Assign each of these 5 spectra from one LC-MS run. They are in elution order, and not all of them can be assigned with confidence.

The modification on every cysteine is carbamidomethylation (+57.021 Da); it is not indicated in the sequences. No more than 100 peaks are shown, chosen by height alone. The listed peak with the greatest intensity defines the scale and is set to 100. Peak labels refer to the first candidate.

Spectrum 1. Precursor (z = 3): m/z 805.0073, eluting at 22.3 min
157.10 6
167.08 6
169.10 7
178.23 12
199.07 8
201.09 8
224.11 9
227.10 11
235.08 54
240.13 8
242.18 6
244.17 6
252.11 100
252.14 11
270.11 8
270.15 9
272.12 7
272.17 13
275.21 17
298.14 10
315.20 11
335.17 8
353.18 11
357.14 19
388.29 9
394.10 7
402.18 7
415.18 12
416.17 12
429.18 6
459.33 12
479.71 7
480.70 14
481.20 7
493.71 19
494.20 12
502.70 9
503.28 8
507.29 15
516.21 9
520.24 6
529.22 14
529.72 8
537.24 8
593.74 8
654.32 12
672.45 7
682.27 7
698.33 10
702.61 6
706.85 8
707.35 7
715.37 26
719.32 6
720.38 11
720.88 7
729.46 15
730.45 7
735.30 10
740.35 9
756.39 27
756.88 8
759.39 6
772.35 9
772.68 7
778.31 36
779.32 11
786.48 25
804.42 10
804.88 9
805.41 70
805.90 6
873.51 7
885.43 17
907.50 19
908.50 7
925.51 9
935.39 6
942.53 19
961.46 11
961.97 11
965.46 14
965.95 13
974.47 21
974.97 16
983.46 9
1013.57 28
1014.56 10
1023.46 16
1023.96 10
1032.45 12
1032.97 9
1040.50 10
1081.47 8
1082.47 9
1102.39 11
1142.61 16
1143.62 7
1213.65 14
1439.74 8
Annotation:
275.21	y2
388.29	y3
459.33	y4
672.45	y7
729.46	y8
786.48	y9
873.51	y10
1040.50	y11
1081.47	y22^2+
252.11	b2
1102.39	b10
942.53	y11-98
1013.57	y12-98
507.29	y12-98^2+
1142.61	y13-98
1213.65	y14-98
1439.74	y16-98
720.38	y16-98^2+
1032.45	y22-98^2+
235.08	b2-17
778.31	b8-98
502.70	b10-98^2+
224.11	a2
772.35	precursor-98^3+
272.12	internal AEA
298.14	internal PEA
357.14	internal PGSD
394.10	internal S[Phospho]PE
720.88	y16-98^2+ iso1
772.68	precursor-98^3+ iso1
779.32	b8-98 iso1
1143.62	y13-98 iso1
Proposed sequence: NHPGSDTS[Phospho]PEAEAS[Phospho]SGGGGVALKK (prob. 75%) / NHPGS[Phospho]DTSPEAEAS[Phospho]SGGGGVALKK (prob. 10%) / NHPGSDTS[Phospho]PEAEASS[Phospho]GGGGVALKK (prob. 5%) / NHPGSDT[Phospho]SPEAEAS[Phospho]SGGGGVALKK (prob. 5%)
Localization is not certain.

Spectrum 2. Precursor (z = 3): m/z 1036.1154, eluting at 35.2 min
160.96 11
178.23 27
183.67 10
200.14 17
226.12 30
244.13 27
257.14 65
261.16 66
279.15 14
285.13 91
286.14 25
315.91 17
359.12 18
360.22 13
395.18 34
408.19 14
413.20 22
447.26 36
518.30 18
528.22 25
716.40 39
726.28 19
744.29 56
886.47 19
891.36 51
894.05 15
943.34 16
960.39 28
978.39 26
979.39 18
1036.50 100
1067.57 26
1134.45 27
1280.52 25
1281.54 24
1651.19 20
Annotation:
261.16	y2
360.22	y3
447.26	y4
518.30	y5
716.40	y7
285.13	b2
413.20	b3
528.22	b4
744.29	b6
891.36	b7
978.39	b8
1280.52	b11
244.13	y2-17
886.47	y9-98
395.18	b3-18
726.28	b6-18
960.39	b8-18
1134.45	b10-18
1281.54	b24-98^2+
257.14	a2
200.14	internal AK
359.12	internal DEN
286.14	b2 iso1
Proposed sequence: HFQDSEFSSSQGEDENVAKTS[Phospho]PTASVNK (prob. 80%) / HFQDSEFSSSQGEDENVAKT[Phospho]SPTASVNK (prob. 10%)
Localization is not certain.

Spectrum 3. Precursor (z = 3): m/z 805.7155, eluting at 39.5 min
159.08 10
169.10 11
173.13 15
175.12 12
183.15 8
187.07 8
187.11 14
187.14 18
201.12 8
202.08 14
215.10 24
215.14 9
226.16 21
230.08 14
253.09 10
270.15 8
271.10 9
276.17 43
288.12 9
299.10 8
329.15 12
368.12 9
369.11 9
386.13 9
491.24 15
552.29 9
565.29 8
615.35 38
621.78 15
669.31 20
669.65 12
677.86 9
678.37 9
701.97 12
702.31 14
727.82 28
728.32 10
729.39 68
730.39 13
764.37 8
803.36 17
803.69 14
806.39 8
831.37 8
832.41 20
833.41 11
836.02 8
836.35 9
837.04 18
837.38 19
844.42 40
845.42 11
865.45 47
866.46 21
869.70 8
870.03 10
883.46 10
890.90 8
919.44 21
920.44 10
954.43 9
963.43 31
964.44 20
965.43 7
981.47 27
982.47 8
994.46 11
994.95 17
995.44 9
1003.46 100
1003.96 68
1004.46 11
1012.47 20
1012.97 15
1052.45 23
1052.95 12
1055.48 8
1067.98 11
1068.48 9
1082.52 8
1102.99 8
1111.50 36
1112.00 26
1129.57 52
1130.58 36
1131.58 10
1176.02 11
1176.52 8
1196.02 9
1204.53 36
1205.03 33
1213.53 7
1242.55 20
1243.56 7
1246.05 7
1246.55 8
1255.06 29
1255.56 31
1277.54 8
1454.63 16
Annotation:
832.41	y8
919.44	y9
1129.57	y11
565.29	y11^2+
677.86	y13^2+
201.12	y2-17
963.43	b8-98
678.37	y13^2+ iso1
833.41	y8 iso1
920.44	y9 iso1
964.44	b8-98 iso1
1130.58	y11 iso1
1131.58	y11 iso2
Proposed sequence: T[Phospho]LQRSLS[Phospho]DPKPLSPTAEESAK (prob. 40%) / TLQRS[Phospho]LS[Phospho]DPKPLSPTAEESAK (prob. 35%) / T[Phospho]LQRS[Phospho]LSDPKPLSPTAEESAK (prob. 15%)
Localization is not certain.

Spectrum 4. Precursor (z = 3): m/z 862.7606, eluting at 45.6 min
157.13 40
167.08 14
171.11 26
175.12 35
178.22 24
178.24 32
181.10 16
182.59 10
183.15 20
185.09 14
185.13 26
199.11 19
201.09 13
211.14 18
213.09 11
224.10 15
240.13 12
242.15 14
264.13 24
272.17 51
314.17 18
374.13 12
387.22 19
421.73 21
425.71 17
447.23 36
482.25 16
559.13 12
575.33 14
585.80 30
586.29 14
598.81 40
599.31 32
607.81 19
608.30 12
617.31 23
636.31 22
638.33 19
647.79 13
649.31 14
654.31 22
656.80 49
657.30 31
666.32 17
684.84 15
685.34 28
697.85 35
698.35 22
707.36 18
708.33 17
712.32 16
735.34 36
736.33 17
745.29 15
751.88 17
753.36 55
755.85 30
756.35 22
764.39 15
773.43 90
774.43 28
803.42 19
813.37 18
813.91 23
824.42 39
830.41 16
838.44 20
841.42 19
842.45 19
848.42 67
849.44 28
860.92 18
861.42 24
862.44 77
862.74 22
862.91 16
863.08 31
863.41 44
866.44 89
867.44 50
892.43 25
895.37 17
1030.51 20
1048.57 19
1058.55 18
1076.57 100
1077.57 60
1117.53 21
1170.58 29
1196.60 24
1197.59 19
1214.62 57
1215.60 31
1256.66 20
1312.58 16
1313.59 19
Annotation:
175.12	y1
447.23	y4
575.33	y5
773.43	y7
387.22	y7^2+
1312.58	y12
656.80	y12^2+
755.85	y14^2+
860.92	y16^2+
185.13	b2
314.17	b3
666.32	b6
753.36	b7
866.44	b8
482.25	b9^2+
1076.57	b10
842.45	y8-98
421.73	y8-98^2+
1214.62	y12-98
607.81	y12-98^2+
647.79	y12-18^2+
735.34	b7-18
736.33	b7-17
848.42	b8-18
1058.55	b10-18
1256.66	b12-18
764.39	b15-18^2+
157.13	a2
838.44	a8
167.08	internal PS-18
171.11	internal PT-28
181.10	internal PT-18
183.15	internal LP-28
185.09	internal PS
199.11	internal PT
211.14	internal LP
657.30	y12^2+ iso1
756.35	y14^2+ iso1
774.43	y7 iso1
867.44	b8 iso1
1077.57	b10 iso1
1313.59	y12 iso1
Proposed sequence: ALEQSHSLPLPTPSSTS[Phospho]PTKGNTR (prob. 95%)

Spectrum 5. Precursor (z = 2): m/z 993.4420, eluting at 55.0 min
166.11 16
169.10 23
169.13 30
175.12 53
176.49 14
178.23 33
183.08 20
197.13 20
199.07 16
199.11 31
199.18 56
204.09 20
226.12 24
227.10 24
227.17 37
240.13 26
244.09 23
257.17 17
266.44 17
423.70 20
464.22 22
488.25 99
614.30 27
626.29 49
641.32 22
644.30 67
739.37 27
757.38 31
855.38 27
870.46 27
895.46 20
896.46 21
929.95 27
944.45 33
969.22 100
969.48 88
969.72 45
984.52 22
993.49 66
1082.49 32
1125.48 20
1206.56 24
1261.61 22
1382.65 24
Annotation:
175.12	y1
488.25	y4
855.38	y7
1082.49	y9
227.17	b2
644.30	y6-98
757.38	y7-98
870.46	y8-98
984.52	y9-98
199.18	a2
944.45	precursor-98^2+
Proposed sequence: LLSSSDDDANILSS[Phospho]PTDR (prob. 85%)

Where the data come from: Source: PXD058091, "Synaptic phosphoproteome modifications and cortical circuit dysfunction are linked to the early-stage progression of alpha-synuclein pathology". Derived from Mus musculus. The sample: strain: C57; material: sensorimotor cortex homogenate; treatment: alpha-synuclein preformed fibrils; time: 3 months post-injection; extract: phosphopeptide enrichment (PolyMAC). Proteolytic enzyme: trypsin. The fragmentation method was HCD, and the measurements were made on Orbitrap Fusion Lumos.